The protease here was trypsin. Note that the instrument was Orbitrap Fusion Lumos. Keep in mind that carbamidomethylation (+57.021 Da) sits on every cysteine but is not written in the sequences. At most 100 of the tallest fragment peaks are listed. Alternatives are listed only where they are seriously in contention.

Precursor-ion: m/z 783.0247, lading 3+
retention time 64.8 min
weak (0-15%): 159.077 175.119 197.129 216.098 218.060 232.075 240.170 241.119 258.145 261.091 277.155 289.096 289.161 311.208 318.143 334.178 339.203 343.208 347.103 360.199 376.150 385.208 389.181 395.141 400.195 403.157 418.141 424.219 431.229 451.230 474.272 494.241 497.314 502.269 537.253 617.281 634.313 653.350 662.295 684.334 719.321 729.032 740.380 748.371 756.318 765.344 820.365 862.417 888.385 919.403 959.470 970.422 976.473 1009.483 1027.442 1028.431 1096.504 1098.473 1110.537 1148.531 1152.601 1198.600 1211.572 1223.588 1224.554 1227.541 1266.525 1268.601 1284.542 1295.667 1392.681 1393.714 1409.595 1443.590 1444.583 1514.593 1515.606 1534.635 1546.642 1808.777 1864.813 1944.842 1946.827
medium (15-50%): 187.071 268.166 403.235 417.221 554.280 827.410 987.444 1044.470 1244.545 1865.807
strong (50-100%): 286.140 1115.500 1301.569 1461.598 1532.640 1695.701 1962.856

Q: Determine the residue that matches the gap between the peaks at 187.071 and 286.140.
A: That is a gap of 99.069, so it matches valine (V) (residue mass 99.068).

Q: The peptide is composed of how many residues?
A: Number of residues: 23.

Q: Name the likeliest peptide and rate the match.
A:
1) DAVVPGLYACGEAGCSSVHGANR: 99%

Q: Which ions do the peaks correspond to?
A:
mz,ion
159.077,a2
175.119,y1
187.071,b2
197.129,internal VP
218.060,internal CG
232.075,internal AC
258.145,a3
268.166,internal PGL
277.155,internal LY
286.140,b3
289.096,internal ACG
289.161,y2
334.178,internal GLY
347.103,internal CGE
360.199,y3
385.208,b4
395.141,internal YAC
400.195,y4-NH3
417.221,y4
418.141,internal ACGE
431.229,internal PGLY
502.269,internal PGLYA
537.253,y5-NH3
554.280,y5
653.350,y6
662.295,internal PGLYAC
740.380,y7
827.410,y8
970.422,y9-NH3
987.444,y9
1027.442,y10-NH3
1044.470,y10
1098.473,y11-NH3
1115.500,y11
1244.545,y12
1284.542,y13-NH3
1301.569,y13
1443.590,y14-H2O
1444.583,y14-NH3
1461.598,y14
1515.606,y15-NH3
1532.640,y15
1695.701,y16
1808.777,y17
1865.807,y18
1944.842,y19-H2O
1962.856,y19

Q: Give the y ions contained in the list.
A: y1, y2, y3, y4, y5, y6, y7, y8, y9, y10, y11, y12, y13, y14, y15, y16, y17, y18 and y19.

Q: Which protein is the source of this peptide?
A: succinate dehydrogenase (g.39763, A0A1B6EQ31, Cuerna arida), residues 142 to 164 (shared; other genes: 1).